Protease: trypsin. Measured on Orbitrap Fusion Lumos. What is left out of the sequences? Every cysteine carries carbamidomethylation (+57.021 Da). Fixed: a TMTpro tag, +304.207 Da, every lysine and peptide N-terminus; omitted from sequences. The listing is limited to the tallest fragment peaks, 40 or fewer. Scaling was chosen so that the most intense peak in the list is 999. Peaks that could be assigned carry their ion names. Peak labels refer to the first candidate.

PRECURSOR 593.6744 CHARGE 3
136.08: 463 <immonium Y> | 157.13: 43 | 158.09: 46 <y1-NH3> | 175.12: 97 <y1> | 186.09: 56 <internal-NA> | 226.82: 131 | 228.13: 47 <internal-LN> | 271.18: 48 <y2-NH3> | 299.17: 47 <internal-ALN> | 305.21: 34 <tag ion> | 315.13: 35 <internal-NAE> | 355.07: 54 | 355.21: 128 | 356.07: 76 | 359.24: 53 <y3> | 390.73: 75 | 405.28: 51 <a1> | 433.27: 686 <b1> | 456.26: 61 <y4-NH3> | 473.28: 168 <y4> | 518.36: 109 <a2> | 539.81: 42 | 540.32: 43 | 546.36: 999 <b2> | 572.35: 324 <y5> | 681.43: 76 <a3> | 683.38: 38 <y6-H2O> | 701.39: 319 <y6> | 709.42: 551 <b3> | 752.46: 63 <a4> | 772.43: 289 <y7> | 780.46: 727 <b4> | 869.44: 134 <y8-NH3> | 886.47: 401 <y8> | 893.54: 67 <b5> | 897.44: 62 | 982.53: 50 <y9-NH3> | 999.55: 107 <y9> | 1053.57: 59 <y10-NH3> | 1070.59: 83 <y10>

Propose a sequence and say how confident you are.
QIYALNAEVNALR
Reliability: firm, 99%

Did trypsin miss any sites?
No.

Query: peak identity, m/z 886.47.
m/z 886.47 represents y8, namely the last 8 residues (NAEVNALR), charge 1+.

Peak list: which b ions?
b1, b2, b3, b4 and b5.